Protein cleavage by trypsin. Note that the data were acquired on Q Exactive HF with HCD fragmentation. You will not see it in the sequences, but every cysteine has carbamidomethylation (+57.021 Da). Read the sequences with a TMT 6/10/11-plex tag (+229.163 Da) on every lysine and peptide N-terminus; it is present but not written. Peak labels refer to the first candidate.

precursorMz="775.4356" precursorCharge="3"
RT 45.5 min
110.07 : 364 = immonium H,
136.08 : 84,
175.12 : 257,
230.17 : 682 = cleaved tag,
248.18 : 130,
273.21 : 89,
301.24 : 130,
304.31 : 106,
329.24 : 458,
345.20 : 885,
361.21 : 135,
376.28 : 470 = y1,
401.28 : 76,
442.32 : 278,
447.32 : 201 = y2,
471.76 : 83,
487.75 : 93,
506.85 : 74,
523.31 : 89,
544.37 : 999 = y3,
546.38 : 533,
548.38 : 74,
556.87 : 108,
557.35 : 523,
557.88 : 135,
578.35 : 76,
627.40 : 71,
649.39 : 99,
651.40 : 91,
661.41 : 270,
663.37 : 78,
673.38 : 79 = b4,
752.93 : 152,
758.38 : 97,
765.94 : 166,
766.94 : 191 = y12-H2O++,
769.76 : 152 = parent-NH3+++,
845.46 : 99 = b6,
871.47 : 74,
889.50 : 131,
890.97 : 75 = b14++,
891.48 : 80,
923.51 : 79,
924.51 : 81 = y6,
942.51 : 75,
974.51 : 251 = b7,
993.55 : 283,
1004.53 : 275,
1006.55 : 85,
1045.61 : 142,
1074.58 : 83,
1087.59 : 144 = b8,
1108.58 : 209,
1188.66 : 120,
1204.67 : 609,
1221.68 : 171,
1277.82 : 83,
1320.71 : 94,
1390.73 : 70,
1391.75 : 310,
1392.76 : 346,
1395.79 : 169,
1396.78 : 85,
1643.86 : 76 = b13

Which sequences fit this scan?
#1 SLQDTAELLSLENHPAK (secure)
Likely co-fragmented peptide: VINAFDDGLK, 2+, precursor 775.45. Ions: b2 442.32, y3 546.38, b4 627.40, y4 661.41, b6 889.50, y6 923.51, b7 1004.53, y8 1108.58, y9 1221.68